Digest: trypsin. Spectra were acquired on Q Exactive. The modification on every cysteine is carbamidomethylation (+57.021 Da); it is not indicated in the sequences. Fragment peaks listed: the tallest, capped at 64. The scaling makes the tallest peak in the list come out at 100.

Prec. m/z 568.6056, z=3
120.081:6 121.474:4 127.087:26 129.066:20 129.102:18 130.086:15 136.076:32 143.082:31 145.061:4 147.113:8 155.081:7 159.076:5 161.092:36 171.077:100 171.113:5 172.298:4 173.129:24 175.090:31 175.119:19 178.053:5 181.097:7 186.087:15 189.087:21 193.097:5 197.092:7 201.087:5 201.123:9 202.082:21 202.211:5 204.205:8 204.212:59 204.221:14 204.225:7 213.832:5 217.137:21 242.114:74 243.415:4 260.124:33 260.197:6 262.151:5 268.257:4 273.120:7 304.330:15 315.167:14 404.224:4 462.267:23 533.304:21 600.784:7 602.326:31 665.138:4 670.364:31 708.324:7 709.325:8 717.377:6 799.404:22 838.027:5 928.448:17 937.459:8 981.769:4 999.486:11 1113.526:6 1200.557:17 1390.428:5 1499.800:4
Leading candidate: STAMLSNAEEHASLSR
Probability: 99%
Close rivals: none in contention
Modifications: none
Chemical formula: C68H114N22O27S
Precursor error: +0.3 ppm
Explained intensity: 54%
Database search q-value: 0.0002
Precursor neutral mass: 1702.795 Da
Assignments:
120.081 6 ?
121.474 4 ?
127.087 26 ?
129.066 20 ?
129.102 18 ?
130.086 15 ?
136.076 32 ?
143.082 31 ?
145.061 4 ?
147.113 8 ?
155.081 7 ?
159.076 5 int. AS
161.092 36 a2
171.077 100 b2-H2O
171.113 5 ?
172.298 4 ?
173.129 24 int. LS-CO
175.090 31 ?
175.119 19 y1
178.053 5 ?
181.097 7 ?
186.087 15 int. NA
189.087 21 b2
193.097 5 ?
197.092 7 ?
201.087 5 int. AE
201.123 9 int. LS
202.082 21 int. SN
202.211 5 ?
204.205 8 ?
204.212 59 ?
204.221 14 ?
204.225 7 ?
213.832 5 ?
217.137 21 ?
242.114 74 b3-H2O
243.415 4 ?
260.124 33 b3
260.197 6 ?
262.151 5 y2
268.257 4 ?
273.120 7 int. SNA
304.330 15 ?
315.167 14 int. LSN
404.224 4 ?
462.267 23 y4
533.304 21 y5
600.784 7 y11 2+
602.326 31 ?
665.138 4 ?
670.364 31 y6
708.324 7 ?
709.325 8 ?
717.377 6 ?
799.404 22 y7
838.027 5 ?
928.448 17 y8
937.459 8 ?
981.769 4 ?
999.486 11 y9
1113.526 6 y10
1200.557 17 y11
1390.428 5 ?
1499.800 4 ?